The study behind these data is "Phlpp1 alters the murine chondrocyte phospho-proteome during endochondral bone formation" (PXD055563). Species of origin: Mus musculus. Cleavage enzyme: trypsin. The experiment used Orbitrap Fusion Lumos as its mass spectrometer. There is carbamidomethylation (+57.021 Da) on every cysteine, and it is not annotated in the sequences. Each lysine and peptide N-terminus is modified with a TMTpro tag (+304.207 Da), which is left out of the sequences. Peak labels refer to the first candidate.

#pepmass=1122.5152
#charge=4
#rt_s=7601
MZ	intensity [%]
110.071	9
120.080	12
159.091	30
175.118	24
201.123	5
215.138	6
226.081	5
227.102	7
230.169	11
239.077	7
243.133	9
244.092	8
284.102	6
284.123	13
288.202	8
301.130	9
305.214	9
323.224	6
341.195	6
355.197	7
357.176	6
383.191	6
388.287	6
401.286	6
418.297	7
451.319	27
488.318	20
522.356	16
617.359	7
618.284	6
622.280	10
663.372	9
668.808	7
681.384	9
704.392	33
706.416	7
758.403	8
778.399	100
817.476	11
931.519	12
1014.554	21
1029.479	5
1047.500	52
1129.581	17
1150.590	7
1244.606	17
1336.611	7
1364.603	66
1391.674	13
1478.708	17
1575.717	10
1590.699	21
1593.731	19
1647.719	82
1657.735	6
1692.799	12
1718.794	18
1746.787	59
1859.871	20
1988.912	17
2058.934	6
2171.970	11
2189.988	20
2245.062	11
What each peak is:
ion	m/z
y6	704.392
immonium W	159.091
y1	175.118
y9-CH4SO	1014.554
y4	488.318
y14-CH4SO	1593.731
y13-CH4SO	1478.708
y11-CH4SO	1244.606
y10-CH4SO	1129.581
PEG internal	284.123
y12-CH4SO	1391.674
y8	931.519
y15-CH4SO	1692.799
immonium F	120.080
b18-NH3	2171.970
y7	817.476
intact tag	305.214
b3	663.372
y2	288.202
y5	617.359
y14	1657.735
PEGV internal	383.191
NEI internal	357.176
y3	401.286
Candidate: SRDNGPDGMEPEGVIESNWNEIVDSFDDM[Oxidation]NLSESLLR
Assignment confidence: 85%
Theoretical neutral mass: 4486.0501 Da
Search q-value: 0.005
Protein match: Eukaryotic initiation factor 4A-I (Eif4a1, P60843)
Organism: Mus musculus
Precursor neutral mass: 4486.032 Da
Order taken from the database: S1-D3, N4-V23, D24-M29